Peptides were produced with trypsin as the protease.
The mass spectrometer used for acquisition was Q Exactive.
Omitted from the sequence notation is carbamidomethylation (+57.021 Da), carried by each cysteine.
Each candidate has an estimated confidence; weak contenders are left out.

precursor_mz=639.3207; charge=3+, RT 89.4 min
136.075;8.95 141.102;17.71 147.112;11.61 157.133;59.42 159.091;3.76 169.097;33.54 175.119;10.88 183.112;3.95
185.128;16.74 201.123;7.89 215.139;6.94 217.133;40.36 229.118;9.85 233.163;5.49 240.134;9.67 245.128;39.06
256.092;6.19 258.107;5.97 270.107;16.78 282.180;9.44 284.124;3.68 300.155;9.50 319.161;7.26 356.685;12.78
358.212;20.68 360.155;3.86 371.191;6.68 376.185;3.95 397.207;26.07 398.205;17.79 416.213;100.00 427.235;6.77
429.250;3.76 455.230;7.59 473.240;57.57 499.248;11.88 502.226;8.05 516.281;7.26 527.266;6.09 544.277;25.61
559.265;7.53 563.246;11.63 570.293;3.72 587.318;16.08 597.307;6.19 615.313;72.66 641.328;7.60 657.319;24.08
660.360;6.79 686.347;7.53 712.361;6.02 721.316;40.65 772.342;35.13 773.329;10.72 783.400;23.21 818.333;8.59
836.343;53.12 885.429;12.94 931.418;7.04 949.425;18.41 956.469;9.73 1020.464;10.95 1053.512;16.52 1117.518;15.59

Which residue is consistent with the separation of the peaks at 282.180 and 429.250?
The difference is 147.070, which corresponds to phenylalanine (F), residue mass 147.068.

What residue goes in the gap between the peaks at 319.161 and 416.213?
Peak-to-peak difference 97.052; matches proline (P), residue mass 97.053.

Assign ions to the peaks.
[(416.213, "y4"), (615.313, "int PFLDAA"), (157.133, "a2"), (473.240, "int PFLD"), (836.343, "y8"), (721.316, "y7"), (772.342, "y8-64"), (397.207, "int PALD"), (544.277, "int PFLDA"), (657.319, "y7-64"), (358.212, "int IPF"), (949.425, "y9"), (398.205, "y4-18"), (270.107, "int PGD"), (185.128, "b2"), (1053.512, "y11-64"), (1117.518, "y11"), (885.429, "y9-64"), (499.248, "y5-64"), (563.246, "y5"), (147.112, "y1"), (1020.464, "y10"), (956.469, "y10-64"), (240.134, "int AAP"), (300.155, "int LDA"), (282.180, "b3"), (818.333, "y8-18"), (502.226, "y10-17(2+)"), (559.265, "y11(2+)"), (319.161, "y3"), (931.418, "y9-18"), (371.191, "int LDAA"), (527.266, "y11-64(2+)"), (258.107, "int DAA"), (376.185, "int FLD"), (429.250, "b4")]

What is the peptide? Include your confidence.
AIPFLDAAPALDGTM[Oxidation]PGDK (firm, 99%)

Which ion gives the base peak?
The annotation at m/z 416.213 is y4, which stands for the last 4 residues (PGDK), charge 1+.

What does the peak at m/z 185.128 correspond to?
The signal at m/z 185.128 is annotated b2: the first 2 residues (AI), charge 1+.

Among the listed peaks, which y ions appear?
y1, y3, y4, y5, y7, y8, y9, y10 and y11.

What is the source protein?
Uncharacterized protein (PANT1444_LOCUS13076, A0A7S0EXK0), residues 46 to 64.